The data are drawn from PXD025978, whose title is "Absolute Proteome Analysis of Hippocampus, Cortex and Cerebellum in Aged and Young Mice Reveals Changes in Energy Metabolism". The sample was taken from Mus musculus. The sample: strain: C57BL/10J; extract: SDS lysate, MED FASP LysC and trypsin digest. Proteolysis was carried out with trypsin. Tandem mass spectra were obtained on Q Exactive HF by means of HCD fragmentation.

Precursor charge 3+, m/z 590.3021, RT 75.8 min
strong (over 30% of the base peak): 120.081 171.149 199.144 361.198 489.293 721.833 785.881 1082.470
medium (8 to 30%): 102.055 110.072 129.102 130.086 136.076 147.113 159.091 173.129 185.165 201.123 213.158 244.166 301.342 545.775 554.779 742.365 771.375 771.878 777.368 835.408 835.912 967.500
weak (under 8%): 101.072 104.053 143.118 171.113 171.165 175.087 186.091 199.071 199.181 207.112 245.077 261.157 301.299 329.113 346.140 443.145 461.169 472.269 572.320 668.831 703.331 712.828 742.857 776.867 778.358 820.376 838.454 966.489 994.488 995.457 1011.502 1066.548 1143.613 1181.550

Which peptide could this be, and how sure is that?
VVSFWRNEFDWRK
Confidence: 99%
Next best: none close

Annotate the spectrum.
147.113 [y1], 489.293 [y3], 668.831 [y9(2+)], 742.365 [y10(2+)], 785.881 [y11(2+)], 835.408 [y12(2+)], 199.144 [b2], 129.102 [y1-H2O], 130.086 [y1-NH3], 472.269 [y3-NH3], 777.368 [y11-NH3(2+)], 171.149 [a2], 102.055 [E immonium], 120.081 [F immonium], 159.091 [W immonium], 835.912 [y12(2+) isotope]

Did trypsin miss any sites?
The peptide has 2, after R6 and R12.

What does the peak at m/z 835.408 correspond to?
Peak m/z 835.408 -> y12(2+): the last 12 residues (VSFWRNEFDWRK), charge 2+.

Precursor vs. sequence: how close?
A theoretical m/z of 590.3021 puts the error at 0.0 ppm.

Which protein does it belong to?
Epoxide hydrolase 1 (Ephx1, Q9D379), residues 93 to 105.